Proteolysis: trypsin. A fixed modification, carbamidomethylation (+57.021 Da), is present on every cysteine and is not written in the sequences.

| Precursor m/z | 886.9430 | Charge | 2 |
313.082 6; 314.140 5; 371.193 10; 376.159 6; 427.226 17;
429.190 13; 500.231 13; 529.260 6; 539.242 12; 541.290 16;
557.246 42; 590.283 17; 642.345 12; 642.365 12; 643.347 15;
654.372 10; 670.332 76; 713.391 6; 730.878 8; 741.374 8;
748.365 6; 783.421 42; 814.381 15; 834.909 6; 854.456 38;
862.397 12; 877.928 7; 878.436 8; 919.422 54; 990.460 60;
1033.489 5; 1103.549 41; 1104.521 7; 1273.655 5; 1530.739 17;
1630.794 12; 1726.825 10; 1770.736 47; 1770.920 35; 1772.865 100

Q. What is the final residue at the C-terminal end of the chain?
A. S (serine).

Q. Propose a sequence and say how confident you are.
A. AAVEEGIIAGGGSAYIHAS (0.99)

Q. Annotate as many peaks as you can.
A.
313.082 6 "?"; 314.140 5 "y3"; 371.193 10 "b4"; 376.159 6 "?"; 427.226 17 "y4";
429.190 13 "?"; 500.231 13 "b5"; 529.260 6 "a6"; 539.242 12 "b6-H2O"; 541.290 16 "?";
557.246 42 "b6"; 590.283 17 "y5"; 642.345 12 "a7"; 642.365 12 "?"; 643.347 15 "?";
654.372 10 "?"; 670.332 76 "b7"; 713.391 6 "?"; 730.878 8 "?"; 741.374 8 "?";
748.365 6 "y7"; 783.421 42 "b8"; 814.381 15 "?"; 834.909 6 "?"; 854.456 38 "b9";
862.397 12 "y9"; 877.928 7 "prec-H2O++"; 878.436 8 "prec-NH3++"; 919.422 54 "y10"; 990.460 60 "y11";
1033.489 5 "?"; 1103.549 41 "y12"; 1104.521 7 "?"; 1273.655 5 "y14"; 1530.739 17 "?";
1630.794 12 "y17"; 1726.825 10 "?"; 1770.736 47 "?"; 1770.920 35 "?"; 1772.865 100 "prec"